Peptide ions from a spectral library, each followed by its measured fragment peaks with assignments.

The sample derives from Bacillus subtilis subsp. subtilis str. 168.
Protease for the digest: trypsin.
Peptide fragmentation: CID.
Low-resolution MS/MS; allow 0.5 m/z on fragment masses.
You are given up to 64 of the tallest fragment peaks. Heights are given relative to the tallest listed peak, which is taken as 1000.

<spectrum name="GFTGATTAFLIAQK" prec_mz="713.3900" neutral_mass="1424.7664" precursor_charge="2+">
<mzs>275.21 345.56 346.28 416.28 434.31 459.31 469.29 517.37 535.43 572.51 574.50 575.49 582.36 593.50 600.51 602.44 611.57 618.40 645.27 648.59 669.29 671.41 672.38 678.11 682.63 686.66 687.49 688.85 689.50 695.40 696.18 701.07 704.33 719.65 725.35 781.21 790.60 830.02 836.49 837.91 854.52 859.77 866.22 878.57 891.67 929.89 930.80 931.60 939.28 948.07 949.69 967.63 992.59 995.44 1044.63 1062.68 1063.76 1080.68 1102.80 1120.87 1133.52 1151.80 1221.83 1279.92</mzs>
<intensities>53 60 419 143 94 320 65 165 60 141 93 73 88 73 93 283 193 134 56 82 51 102 53 402 71 61 66 61 380 1000 210 110 766 125 51 56 409 58 120 58 73 64 80 95 361 56 96 89 64 155 175 235 615 56 70 408 109 438 60 167 78 115 59 101</intensities>
<ann>"y2" "" "y3" "b5-H2O" "b5" "y4" "" "b6-H2O" "b6" "y5" "" "" "" "" "" "" "y12^2" "b7-H2O" "" "" "" "" "" "" "" "" "" "" "b8-H2O" "" "" "" "parent-H2O^2" "y6" "" "" "y7" "" "b9-H2O" "" "b9" "" "" "" "y8" "" "" "" "" "" "b10-H2O" "b10" "y9" "" "" "b11-H2O" "" "b11" "y11-H2O" "y11" "" "b12" "y12" "b13"</ann>
</spectrum>
Confidence: confident